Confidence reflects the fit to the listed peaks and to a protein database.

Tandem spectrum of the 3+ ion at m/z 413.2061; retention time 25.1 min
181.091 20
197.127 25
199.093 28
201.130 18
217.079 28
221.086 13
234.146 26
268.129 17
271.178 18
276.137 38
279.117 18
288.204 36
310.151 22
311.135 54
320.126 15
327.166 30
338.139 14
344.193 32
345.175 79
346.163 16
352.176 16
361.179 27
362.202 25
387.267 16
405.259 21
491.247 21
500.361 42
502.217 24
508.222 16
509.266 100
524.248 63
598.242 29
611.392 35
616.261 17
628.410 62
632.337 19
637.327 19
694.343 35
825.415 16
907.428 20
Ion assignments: y(2) 234.146, y(3) 362.202, b(4) 502.217, b(5) 616.261, y(3)-H2O 344.193, a(3) 345.175
ID: DEKENLFQSK
Confidence: high, 99%
Lower-ranked matches: none close
Modified residues: none; Precursor error: -1.7 ppm; Bonds covered: 4 of 9; Observed mass: 1236.596 Da

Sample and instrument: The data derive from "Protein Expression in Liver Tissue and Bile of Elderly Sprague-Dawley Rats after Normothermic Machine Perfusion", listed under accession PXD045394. Species of origin: Rattus norvegicus. Experimental condition: strain: Sprague-Dawley; material: liver tissue. Proteins were proteolysed with trypsin. Spectra were acquired on impact II.